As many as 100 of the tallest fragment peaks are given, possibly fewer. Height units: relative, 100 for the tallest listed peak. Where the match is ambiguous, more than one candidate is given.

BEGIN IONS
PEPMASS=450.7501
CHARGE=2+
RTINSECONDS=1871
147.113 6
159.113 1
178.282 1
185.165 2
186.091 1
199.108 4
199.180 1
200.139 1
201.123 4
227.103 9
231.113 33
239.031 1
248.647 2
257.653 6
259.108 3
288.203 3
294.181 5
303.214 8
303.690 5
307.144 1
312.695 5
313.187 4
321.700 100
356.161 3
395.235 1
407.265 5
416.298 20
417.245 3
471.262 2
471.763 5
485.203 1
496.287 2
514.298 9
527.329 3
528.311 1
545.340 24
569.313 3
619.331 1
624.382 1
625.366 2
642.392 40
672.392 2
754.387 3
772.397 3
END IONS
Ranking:
1. (pyro)-QFPEIRK - 99%
Chemical formula: C42H65N11O11
Backbone bonds with an ion: 6 of 6
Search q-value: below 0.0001
Residues the ladder does not order: none
Peak labels: 147.113 y1, 199.108 int. PE-CO, 227.103 int. PE, 231.113 a2, 259.108 b2, 303.214 y2, 312.695 y5-H2O++, 313.187 y5-NH3++, 321.700 y5++, 356.161 b3, 395.235 y6++, 416.298 y3, 485.203 b4, 496.287 int. PEIR, 527.329 y4-H2O, 528.311 y4-NH3, 545.340 y4, 624.382 y5-H2O, 625.366 y5-NH3, 642.392 y5, 754.387 b6

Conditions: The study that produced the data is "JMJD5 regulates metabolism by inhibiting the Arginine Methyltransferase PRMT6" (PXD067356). Organisms in this study: Homo sapiens and Mus musculus. Recorded for this sample: genotype: JMJD5 catalytically dead mutant. Proteolysis was carried out with trypsin. Precursors were fragmented using HCD; instrument: Orbitrap Fusion Lumos.